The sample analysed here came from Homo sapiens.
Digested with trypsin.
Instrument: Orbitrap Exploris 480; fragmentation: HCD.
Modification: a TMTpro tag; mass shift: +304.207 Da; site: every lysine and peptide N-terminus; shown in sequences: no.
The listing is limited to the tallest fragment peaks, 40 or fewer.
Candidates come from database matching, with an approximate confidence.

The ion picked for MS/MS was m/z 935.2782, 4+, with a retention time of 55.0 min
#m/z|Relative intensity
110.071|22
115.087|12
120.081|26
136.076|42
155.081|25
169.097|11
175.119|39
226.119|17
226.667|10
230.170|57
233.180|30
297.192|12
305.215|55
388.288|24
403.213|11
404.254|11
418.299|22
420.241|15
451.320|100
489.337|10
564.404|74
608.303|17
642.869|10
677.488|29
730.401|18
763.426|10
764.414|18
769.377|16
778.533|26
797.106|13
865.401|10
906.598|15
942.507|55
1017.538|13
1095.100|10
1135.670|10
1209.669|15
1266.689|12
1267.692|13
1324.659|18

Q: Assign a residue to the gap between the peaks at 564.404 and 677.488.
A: The interval measures 113.084 and matches leucine or isoleucine (L/I), residue mass 113.084.

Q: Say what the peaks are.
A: 305.215 is tag ion, 451.320 is y1, 564.404 is y2, 608.303 is b3, 642.869 is b6^2, 677.488 is y3, 730.401 is b12^3, 763.426 is b13^3, 764.414 is b8^2, 778.533 is y4, 797.106 is b14^3, 906.598 is y6, 1095.100 is b12^2, 1135.670 is y8

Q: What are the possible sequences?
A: GMDKMIQDGKGDVTITNDGATILK
Est. probability: 99%

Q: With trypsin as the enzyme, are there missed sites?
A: Count: 2. Location: after K4 and K10.